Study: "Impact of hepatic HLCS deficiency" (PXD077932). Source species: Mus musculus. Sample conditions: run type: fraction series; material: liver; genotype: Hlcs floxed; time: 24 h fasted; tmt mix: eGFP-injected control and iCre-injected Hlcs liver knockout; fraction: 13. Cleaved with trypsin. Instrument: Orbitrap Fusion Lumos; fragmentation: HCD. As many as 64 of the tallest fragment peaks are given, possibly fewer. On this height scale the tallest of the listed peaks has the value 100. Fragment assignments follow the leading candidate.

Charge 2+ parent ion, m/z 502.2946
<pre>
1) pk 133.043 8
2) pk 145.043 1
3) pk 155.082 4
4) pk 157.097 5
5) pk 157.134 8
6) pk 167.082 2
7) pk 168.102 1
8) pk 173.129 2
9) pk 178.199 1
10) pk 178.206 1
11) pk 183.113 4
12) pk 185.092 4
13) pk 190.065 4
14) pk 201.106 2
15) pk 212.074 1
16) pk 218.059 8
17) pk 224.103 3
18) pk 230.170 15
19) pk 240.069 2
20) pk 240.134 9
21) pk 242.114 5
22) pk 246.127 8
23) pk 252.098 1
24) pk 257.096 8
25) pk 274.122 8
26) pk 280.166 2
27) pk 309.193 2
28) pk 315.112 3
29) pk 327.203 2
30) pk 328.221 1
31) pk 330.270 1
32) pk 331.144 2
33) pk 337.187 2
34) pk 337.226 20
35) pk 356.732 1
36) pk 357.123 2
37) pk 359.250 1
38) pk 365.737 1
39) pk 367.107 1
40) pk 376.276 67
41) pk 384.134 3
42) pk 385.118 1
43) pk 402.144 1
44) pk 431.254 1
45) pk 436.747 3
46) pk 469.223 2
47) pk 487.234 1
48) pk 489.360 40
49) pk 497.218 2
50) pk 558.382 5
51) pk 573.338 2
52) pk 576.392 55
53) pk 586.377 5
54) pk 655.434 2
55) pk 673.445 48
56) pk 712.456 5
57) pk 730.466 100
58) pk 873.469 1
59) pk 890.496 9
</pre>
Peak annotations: 133.043 immonium C(cam) | 155.082 internal GP | 157.097 internal PS-CO | 167.082 internal PS-H2O | 185.092 internal PS | 190.065 internal C[+57.0215]G-CO | 218.059 internal C[+57.0215]G | 224.103 internal GPS-H2O | 230.170 whole tag | 242.114 internal GPS | 246.127 a2+ | 274.122 b2+ | 315.112 internal C[+57.0215]GP | 328.221 y4-H2O++ | 331.144 b3+ | 337.226 y4++ | 356.732 y5-H2O++ | 359.250 y1-NH3+ | 365.737 y5++ | 376.276 y1+ | 402.144 internal C[+57.0215]GPS | 436.747 y6-H2O++ | 489.360 y2+ | 497.218 b5-H2O+ | 558.382 y3-H2O+ | 576.392 y3+ | 655.434 y4-H2O+ | 673.445 y4+ | 712.456 y5-H2O+ | 730.466 y5+ | 873.469 y6-NH3+ | 890.496 y6+
Best hit: IC[+57.0215]GPSLK[+229.1629] [near certain]
Molecular formula: C41[13C]4H79N10[15N]O12S | Calculated mass: 1002.5735 Da | Error: +1.1 ppm | Protein match: Flavin-containing monooxygenase 5 (Fmo5, P97872) | Residues the ladder does not order: none